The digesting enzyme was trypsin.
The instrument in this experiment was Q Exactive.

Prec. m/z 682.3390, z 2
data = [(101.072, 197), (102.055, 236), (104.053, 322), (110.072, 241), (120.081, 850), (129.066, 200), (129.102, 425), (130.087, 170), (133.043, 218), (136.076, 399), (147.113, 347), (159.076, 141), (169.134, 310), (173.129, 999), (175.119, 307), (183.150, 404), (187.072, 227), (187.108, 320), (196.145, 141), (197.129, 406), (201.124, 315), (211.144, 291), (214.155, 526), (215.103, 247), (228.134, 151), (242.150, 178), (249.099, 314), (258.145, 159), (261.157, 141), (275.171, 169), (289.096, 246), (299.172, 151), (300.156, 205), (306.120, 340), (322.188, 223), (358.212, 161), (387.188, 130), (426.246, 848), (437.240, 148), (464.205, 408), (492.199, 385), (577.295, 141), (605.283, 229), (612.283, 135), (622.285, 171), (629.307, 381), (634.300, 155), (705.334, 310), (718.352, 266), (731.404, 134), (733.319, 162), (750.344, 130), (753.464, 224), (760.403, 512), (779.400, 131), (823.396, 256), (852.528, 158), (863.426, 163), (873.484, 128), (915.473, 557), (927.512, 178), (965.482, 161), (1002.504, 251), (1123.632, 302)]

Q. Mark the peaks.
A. 102.055 imm E, 120.081 imm F, 133.043 imm C(cam), 175.119 y1, 187.108 a2, 215.103 b2, 634.300 y5, 705.334 y6, 915.473 y8, 1002.504 y9

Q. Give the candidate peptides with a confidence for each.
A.
#1 DVFSPLAAEC[+57.0215]VR, probability 99%

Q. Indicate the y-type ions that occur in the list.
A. y1, y5, y6, y8 and y9.

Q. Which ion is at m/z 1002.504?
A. At m/z 1002.504: y9, corresponding to the last 9 residues (SPLAAECVR), charge 1+.

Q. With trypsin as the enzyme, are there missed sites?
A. Missed sites: 0.

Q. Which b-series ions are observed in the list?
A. b2.